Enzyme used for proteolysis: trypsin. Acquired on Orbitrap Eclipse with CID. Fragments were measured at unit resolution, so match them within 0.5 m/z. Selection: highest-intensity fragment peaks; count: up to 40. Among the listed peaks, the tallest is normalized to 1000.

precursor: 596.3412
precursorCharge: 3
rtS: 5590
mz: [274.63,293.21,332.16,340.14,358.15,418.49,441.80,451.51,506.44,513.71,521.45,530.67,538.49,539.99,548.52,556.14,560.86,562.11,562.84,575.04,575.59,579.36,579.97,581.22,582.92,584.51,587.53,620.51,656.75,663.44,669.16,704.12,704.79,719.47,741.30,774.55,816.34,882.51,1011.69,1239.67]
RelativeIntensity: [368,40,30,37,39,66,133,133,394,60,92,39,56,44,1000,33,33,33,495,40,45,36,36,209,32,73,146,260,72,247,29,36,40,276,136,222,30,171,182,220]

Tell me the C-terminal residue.
Lysine, K.

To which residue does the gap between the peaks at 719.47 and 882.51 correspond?
The distance between the peaks is 163.04, which fits the residue mass of tyrosine (Y), 163.06.

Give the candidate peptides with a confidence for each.
(tmtpro)-SLDVYELDPK(tmtpro)
Confidence in the match: very high

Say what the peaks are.
m/z 274.63: y2²⁺
m/z 441.80: b5²⁺
m/z 451.51: y1
m/z 506.44: b6²⁺
m/z 548.52: y2
m/z 562.84: b7²⁺
m/z 575.59: y7-H2O²⁺
m/z 584.51: y7²⁺
m/z 620.51: b3 or b8²⁺
m/z 663.44: y3
m/z 669.16: b9²⁺
m/z 719.47: b4
m/z 882.51: b5
m/z 1011.69: b6
m/z 1239.67: b8

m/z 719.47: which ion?
The signal at m/z 719.47 corresponds to b4, namely the first 4 residues (SLDV), charge 1+.

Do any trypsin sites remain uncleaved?
Zero.

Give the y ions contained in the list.
y1, y2, y3 and y7.